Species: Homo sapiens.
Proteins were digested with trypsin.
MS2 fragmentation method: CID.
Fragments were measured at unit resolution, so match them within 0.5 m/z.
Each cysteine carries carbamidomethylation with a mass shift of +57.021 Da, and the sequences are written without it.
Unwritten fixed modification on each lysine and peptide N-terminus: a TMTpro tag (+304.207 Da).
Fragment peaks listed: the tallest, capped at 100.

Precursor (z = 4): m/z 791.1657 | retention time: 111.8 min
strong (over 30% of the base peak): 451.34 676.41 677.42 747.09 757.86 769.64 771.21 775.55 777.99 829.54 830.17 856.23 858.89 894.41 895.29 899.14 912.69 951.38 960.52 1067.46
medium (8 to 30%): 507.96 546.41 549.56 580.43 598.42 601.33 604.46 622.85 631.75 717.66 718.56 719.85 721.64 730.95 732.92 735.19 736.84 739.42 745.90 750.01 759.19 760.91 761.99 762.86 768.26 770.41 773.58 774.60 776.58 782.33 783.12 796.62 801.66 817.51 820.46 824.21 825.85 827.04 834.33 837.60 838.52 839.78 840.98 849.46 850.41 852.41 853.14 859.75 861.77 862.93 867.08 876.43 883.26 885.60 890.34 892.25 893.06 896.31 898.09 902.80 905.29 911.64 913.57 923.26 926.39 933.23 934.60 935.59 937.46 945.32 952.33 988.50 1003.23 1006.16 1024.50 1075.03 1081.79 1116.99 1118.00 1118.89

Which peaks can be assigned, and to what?
451.34 -> y3 +LYR | 676.41 -> y6 +PAG | 775.55 -> y7 +V | 912.69 -> y8 +H | 838.52 -> y15²⁺ | 546.41 -> b2 +LQ | 507.96 -> b6²⁺ | 801.66 -> b11²⁺ | 858.89 -> b12²⁺ +D | 894.41 -> b13²⁺ +A | 951.38 -> b14²⁺ +I | 829.54 -> b19³⁺ or y15-H2O²⁺ | 677.42 -> y6 iso1 | 776.58 -> y7 iso1 | 913.57 -> y8 iso1

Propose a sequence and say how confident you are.
LQPFHSTELEDDAIYSVHVPAGLYR
Match probability: 99%

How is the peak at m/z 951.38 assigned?
Ion b14²⁺ is the peak at m/z 951.38: the first 14 residues (LQPFHSTELEDDAI), charge 2+.

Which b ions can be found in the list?
b2, b6, b11, b12, b13 and b14.

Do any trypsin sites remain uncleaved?
No, none.